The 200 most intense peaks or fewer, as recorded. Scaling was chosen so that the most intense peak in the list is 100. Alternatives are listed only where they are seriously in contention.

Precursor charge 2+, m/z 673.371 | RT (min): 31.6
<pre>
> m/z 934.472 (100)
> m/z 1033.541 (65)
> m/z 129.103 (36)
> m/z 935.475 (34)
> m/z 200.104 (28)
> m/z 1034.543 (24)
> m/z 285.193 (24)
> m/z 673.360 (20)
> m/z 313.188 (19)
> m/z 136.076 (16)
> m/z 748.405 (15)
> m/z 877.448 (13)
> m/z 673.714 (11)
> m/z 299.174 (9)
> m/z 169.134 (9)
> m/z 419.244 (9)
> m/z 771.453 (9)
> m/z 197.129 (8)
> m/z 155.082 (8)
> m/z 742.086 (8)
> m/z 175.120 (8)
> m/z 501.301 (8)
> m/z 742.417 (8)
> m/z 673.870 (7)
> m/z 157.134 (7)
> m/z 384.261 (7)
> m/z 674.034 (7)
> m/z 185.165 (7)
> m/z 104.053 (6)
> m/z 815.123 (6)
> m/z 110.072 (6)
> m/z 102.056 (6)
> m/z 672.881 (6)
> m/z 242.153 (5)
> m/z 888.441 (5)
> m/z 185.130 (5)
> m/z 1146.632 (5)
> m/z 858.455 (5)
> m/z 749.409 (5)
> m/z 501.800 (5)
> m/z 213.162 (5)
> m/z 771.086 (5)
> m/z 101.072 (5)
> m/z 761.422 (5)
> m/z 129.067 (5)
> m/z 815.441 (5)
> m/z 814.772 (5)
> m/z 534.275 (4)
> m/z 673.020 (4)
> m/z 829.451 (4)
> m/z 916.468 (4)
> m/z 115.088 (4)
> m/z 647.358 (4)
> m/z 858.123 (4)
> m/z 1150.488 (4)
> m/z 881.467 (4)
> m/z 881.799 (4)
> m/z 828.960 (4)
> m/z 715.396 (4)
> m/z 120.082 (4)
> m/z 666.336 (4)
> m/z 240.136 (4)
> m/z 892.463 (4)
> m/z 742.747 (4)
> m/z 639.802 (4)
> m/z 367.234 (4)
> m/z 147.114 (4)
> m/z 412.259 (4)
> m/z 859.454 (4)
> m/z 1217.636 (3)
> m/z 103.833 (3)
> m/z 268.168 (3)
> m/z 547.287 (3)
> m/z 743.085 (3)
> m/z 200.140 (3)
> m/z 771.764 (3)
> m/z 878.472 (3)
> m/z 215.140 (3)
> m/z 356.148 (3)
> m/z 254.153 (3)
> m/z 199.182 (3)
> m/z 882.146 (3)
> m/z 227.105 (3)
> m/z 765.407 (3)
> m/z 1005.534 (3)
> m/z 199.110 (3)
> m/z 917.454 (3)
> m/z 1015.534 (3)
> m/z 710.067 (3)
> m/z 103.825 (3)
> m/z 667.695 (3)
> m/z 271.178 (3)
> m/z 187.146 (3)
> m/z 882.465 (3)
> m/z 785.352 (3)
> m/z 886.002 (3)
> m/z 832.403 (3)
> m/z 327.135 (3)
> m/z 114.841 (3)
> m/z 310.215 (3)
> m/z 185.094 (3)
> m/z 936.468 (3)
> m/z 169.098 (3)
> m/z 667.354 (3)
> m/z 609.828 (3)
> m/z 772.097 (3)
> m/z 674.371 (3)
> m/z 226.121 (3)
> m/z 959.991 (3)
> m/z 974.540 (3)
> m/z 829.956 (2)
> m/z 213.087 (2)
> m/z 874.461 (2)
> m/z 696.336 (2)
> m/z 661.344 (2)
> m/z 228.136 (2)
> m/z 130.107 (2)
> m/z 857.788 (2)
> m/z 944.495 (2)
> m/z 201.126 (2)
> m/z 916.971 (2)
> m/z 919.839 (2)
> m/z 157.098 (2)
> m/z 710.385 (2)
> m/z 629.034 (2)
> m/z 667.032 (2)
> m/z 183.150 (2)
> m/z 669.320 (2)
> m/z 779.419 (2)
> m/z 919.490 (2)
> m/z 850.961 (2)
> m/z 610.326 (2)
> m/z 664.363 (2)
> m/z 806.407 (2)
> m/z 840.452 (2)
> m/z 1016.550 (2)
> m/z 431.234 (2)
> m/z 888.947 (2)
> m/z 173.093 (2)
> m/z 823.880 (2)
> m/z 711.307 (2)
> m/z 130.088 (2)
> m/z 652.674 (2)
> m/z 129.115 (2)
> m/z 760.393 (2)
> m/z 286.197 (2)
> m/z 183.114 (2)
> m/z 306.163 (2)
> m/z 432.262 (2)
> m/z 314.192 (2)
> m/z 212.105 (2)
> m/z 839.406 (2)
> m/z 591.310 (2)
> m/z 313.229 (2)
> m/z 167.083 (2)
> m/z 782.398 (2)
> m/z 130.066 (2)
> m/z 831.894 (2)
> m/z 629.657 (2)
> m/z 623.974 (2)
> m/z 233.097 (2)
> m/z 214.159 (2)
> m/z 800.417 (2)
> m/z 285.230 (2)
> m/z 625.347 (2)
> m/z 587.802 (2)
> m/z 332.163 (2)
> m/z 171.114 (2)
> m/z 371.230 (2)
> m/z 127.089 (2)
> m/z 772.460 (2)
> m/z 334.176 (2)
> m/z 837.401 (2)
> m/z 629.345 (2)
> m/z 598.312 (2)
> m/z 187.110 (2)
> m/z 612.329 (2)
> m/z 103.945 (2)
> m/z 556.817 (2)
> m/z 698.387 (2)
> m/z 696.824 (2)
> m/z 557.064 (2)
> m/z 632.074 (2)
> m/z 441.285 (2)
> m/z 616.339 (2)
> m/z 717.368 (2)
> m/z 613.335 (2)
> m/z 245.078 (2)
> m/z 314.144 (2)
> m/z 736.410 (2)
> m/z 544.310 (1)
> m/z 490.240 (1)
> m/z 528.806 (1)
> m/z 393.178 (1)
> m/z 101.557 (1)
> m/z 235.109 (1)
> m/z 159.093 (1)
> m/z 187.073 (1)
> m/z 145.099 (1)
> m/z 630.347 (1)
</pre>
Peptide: AGAIVGETLDLMR (90%)
Formula: C57H100N16O19S; Calculated monoisotopic mass: 1344.7071 Da; Bond coverage: 11 of 12; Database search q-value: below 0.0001; Protein match: Methionine aminopeptidase (map, A0A8S0VVW3); Location: 16-28; Protein's organism: Acididesulfobacillus acetoxydans; Measured neutral mass: 1344.727 Da
Peak assignments:
y8 934.472
y9 1033.541
int VG-CO 129.103
y8 13C 935.475
b3 200.104
y9 13C 1034.543
a4 285.193
prec++ 673.360
b4 313.188
y6 748.405
y7 877.448
y3 419.244
int TL-H2O 197.129
y1 175.120
int AI-CO 157.134
a5 384.261
int IV-CO 185.165
M immonium 104.053
E immonium 102.056
int GAI 242.153
int AI 185.130
y10 1146.632
y6 13C 749.409
int IV 213.162
a2 101.072
b2 129.067
y4 534.275
y8-H2O 916.468
y5 647.358
b5 412.259
int TL 215.140
y8-NH3 917.454
y9-H2O 1015.534
int TL-CO 187.146
int VG 157.098
prec-H2O++ 664.363
R immonium 129.115
a4 13C 286.197
y2 306.163
b4 13C 314.192
y5-H2O 629.345
int GE 187.073
y5-H2O 13C 630.347

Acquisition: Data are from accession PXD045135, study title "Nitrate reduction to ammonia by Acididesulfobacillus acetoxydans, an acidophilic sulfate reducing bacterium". The biological material was derived from Acididesulfobacillus acetoxydans. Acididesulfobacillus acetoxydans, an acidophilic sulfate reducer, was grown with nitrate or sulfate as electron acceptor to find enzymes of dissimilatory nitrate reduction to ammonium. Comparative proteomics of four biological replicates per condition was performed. Sample conditions: strain: DSM 29876; material: cells; medium: anoxic basal medium with glycerol and yeast extract; time: mid-exponential phase; treatment: sulfate as electron acceptor (20 mM sulfate). The enzyme used for digestion was trypsin. Acquisition: HCD on Orbitrap Exploris 480.